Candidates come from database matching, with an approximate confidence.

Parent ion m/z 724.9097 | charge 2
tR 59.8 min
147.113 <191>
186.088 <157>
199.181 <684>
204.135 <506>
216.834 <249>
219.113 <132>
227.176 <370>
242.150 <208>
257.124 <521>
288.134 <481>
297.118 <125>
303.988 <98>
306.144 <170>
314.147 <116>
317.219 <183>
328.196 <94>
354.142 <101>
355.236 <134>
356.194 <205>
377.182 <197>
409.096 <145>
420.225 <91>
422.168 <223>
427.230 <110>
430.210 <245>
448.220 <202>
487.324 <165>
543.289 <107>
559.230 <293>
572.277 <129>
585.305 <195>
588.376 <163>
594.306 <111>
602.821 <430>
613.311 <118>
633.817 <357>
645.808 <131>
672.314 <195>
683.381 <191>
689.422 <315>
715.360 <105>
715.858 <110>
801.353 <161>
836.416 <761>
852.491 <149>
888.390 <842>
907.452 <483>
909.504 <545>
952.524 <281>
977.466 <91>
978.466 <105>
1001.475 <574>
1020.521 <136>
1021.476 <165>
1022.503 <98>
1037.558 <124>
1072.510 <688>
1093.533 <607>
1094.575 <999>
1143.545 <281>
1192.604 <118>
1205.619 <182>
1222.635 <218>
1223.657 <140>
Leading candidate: ILQGQGYTTGLIGK
Est. probability: 99%
PTMs: none
Monoisotopic mass: 1447.8035 Da
Error: +0.9 ppm
Intensity explained: 34%
Bonds covered: 11 of 13
Precursor neutral mass: 1447.805 Da
Order not shown by the fragments: G10-L11
Interpreted peaks: 147.113 is y1+, 199.181 is a2+, 204.135 is y2+, 227.176 is b2+, 314.147 is internal QGQ, 317.219 is y3+, 355.236 is b3+, 427.230 is internal LQGQ, 487.324 is y5+, 588.376 is y6+, 602.821 is y12-H2O++, 689.422 is y7+, 852.491 is y8+, 909.504 is y9+, 1020.521 is y10-NH3+, 1037.558 is y10+, 1094.575 is y11+, 1205.619 is y12-NH3+, 1222.635 is y12+
Looks chimeric with: GTFAALSELHC[Carbamidomethyl]DK [z=2] - 306.144 is b3+, 377.182 is b4+, 422.168 is y3+, 448.220 is b5+, 559.230 is y4+, 672.314 is y5+, 801.353 is y6+, 888.390 is y7+, 1001.475 is y8+, 1072.510 is y9+, 1143.545 is y10+

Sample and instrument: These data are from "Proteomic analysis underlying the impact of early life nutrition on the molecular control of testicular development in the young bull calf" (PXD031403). Source organism: Bos taurus. Experimental condition: material: testes parenchyma. Cleavage enzyme: trypsin. The instrument in this experiment was Q Exactive; ions were fragmented by HCD.